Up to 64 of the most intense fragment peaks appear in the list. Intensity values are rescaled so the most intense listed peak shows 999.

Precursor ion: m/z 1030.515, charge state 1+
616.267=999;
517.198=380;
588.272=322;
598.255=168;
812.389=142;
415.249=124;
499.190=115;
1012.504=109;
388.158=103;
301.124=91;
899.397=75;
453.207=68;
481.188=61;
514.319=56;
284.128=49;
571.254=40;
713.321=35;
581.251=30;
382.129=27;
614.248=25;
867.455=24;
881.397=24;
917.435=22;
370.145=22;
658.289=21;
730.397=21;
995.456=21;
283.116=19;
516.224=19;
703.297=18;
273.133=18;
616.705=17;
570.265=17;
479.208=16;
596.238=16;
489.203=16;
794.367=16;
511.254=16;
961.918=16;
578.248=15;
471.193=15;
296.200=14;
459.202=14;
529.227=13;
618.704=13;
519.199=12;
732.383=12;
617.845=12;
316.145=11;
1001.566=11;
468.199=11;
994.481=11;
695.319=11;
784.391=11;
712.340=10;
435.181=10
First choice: YHSEVPVSL (0.99)
Intensity explained: 80% | Bond coverage: 7 of 8 | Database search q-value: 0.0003 | Protein match: Spectrin beta chain, non-erythrocytic 1 (SPTBN1, Q01082) | Position in protein: 2249-2257 | Protein's organism: Homo sapiens | Order not shown by the fragments: S8-L9
Fragment matches:
616.267=999 b(5);
517.198=380 b(4);
588.272=322 a(5);
598.255=168 b(5)-H2O;
812.389=142 b(7);
415.249=124 y(4);
499.190=115 b(4)-H2O;
1012.504=109 p-H2O;
388.158=103 b(3);
301.124=91 b(2);
899.397=75 n/a;
453.207=68 int(HSEV);
481.188=61 n/a;
514.319=56 y(5);
284.128=49 n/a;
571.254=40 n/a;
713.321=35 b(6);
581.251=30 n/a;
382.129=27 n/a;
614.248=25 n/a;
867.455=24 y(8);
881.397=24 b(8)-H2O;
917.435=22 n/a;
370.145=22 n/a;
658.289=21 n/a;
730.397=21 y(7);
995.456=21 n/a;
283.116=19 n/a;
516.224=19 n/a;
703.297=18 n/a;
273.133=18 a(2);
616.705=17 n/a;
570.265=17 n/a;
479.208=16 n/a;
596.238=16 n/a;
489.203=16 a(4);
794.367=16 b(7)-H2O;
511.254=16 n/a;
961.918=16 n/a;
578.248=15 n/a;
471.193=15 n/a;
296.200=14 n/a;
459.202=14 n/a;
529.227=13 n/a;
618.704=13 n/a;
519.199=12 n/a;
732.383=12 n/a;
617.845=12 n/a;
316.145=11 int(SEV);
1001.566=11 n/a;
468.199=11 n/a;
994.481=11 n/a;
695.319=11 b(6)-H2O;
784.391=11 a(7);
712.340=10 n/a;
435.181=10 n/a

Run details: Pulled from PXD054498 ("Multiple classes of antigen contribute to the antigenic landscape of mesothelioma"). The sample analysed here came from Homo sapiens. Pleural effusion cells lysed; HLA class I complexes immunoprecipitated with W6/32 on Protein A resin, eluted with 10% acetic acid, filtered through a 5 kDa cutoff; Evosep One Whisper 20 SPD, timsTOF Pro 2 DDA with iRT peptides. Conditions of this sample: material: pleural effusion cells; clinical group: epithelioid malignant pleural mesothelioma; extract: HLA class I peptides (W6/32 immunoprecipitation). No digest: the peptides were measured without adding a protease. Measurements were performed with Bruker Daltonics timsTOF series as the instrument.